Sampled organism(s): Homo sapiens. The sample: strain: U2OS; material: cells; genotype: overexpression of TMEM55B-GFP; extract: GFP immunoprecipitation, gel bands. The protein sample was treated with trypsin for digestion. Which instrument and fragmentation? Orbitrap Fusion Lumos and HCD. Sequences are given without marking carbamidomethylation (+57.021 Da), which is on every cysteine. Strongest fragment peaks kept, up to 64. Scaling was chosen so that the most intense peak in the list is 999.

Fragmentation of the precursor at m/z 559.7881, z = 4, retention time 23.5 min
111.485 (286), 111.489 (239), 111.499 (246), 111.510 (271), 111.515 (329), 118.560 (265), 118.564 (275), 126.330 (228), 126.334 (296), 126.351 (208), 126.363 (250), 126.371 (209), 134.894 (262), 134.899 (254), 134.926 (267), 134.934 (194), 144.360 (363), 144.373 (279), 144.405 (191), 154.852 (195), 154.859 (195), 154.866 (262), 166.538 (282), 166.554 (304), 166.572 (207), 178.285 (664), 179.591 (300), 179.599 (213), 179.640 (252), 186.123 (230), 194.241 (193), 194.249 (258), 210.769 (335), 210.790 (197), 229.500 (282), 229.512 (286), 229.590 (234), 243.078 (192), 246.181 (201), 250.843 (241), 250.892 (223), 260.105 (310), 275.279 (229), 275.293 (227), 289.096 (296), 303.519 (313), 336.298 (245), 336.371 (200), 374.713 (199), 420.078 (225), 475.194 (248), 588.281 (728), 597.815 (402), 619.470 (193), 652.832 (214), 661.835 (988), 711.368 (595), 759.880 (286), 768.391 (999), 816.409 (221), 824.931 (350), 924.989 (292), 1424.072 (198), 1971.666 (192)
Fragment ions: 661.84 [y_10++], 711.37 [y_11++ +V], 768.39 [y_12++ +N], 824.93 [y_13++ +I], 924.99 [y_15++ +SL], 260.11 [b_2+ +VC], 475.19 [b_4+ +QS], 588.28 [b_5+ +L], 652.83 [y_10-H2O++], 759.88 [y_12-NH3++]
Suggested sequence: VCQSLINVEGKM[Oxidation]HQHVVK[GG]
Confidence in the match: high, 85%
PTMs: oxidation on M12 and a diglycine remnant of ubiquitin on K18; Formula: C94H158N30O29S2; Calculated mass: 2235.1252 Da; Share of listed intensity explained: 27%; Bond coverage: 7 of 17; Protein match: Type 1 phosphatidylinositol 4,5-bisphosphate 4-phosphatase (PIP4P1, Q86T03); Organism: Homo sapiens; Order not shown by the fragments: V1-C2, E9-K18